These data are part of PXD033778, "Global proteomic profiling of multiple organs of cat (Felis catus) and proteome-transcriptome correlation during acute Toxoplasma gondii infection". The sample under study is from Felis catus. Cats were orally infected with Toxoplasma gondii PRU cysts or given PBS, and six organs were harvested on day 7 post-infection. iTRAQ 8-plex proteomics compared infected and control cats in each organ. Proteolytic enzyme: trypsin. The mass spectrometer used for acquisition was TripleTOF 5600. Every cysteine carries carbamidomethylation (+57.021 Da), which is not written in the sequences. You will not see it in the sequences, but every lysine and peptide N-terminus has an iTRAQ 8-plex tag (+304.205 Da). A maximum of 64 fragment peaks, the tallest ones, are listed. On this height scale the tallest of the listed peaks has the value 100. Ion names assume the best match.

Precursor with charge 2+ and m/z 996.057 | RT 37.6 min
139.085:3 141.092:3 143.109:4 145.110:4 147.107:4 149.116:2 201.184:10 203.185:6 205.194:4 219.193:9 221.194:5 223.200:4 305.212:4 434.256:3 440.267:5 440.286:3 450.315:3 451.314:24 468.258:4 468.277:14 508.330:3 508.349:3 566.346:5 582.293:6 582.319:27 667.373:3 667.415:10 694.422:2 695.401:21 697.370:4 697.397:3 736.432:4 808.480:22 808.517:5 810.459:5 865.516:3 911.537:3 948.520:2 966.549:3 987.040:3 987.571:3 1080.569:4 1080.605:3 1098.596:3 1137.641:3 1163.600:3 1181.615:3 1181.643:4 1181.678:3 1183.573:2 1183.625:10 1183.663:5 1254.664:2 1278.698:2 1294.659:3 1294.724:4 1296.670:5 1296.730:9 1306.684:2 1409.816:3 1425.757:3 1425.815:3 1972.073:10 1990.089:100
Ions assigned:
intact tag	305.21
a1	440.29
y1	451.31
b1	468.28
y2	566.35
b2	582.32
a3	667.42
b3	695.40
y3	697.40
b4	808.48
y4	810.46
b5	865.52
b6	966.55
p-H2O++	987.04
b7	1080.61
b8	1181.64
y8	1183.63
y9-H2O	1278.70
b9	1294.72
y9	1296.73
y10	1409.82
b10	1425.76
Putative peptide: YNILGTNTIMDK
Confidence: firm, 99%
Modified residues: only the fixed ones | Elemental formula: C74[13C]14H147N21[15N]2O26S | Theoretical neutral mass: 1990.1019 Da | Matched intensity: 41% | Cleavages seen: 11 of 11 | Organism: Felis catus | Precursor neutral mass: 1990.099 Da | Residues whose order the peaks leave open: none